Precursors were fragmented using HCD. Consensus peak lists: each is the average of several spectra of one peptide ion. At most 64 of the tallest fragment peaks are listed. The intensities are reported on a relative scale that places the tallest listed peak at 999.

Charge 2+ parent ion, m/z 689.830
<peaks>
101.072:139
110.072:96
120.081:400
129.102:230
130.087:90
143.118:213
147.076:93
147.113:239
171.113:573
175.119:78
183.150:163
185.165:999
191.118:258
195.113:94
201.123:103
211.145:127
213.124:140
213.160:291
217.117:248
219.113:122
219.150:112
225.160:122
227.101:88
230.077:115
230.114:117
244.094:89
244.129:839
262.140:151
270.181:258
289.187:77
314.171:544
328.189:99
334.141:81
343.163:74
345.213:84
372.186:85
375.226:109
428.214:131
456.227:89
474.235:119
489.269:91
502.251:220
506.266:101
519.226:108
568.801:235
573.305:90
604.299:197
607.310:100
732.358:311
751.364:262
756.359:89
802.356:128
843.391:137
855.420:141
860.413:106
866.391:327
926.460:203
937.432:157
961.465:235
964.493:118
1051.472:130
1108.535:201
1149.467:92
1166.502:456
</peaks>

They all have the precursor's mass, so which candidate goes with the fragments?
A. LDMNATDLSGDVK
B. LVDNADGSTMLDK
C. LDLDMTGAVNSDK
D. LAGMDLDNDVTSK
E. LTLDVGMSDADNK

LVDNADGSTMLDK, choice B.

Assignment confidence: firm, 99%
Peak identities:
- 147.11: y(1)
- 262.14: y(2)
- 375.23: y(3)
- 506.27: y(4)
- 607.31: y(5)
- 751.36: y(7)
- 866.39: y(8)
- 937.43: y(9)
- 1051.47: y(10)
- 1166.50: y(11)
- 213.16: b(2)
- 328.19: b(3)
- 129.10: y(1)-H2O
- 130.09: y(1)-NH3
- 244.13: y(2)-H2O
- 1149.47: y(11)-NH3
- 185.17: a(2)
- 244.09: int ADG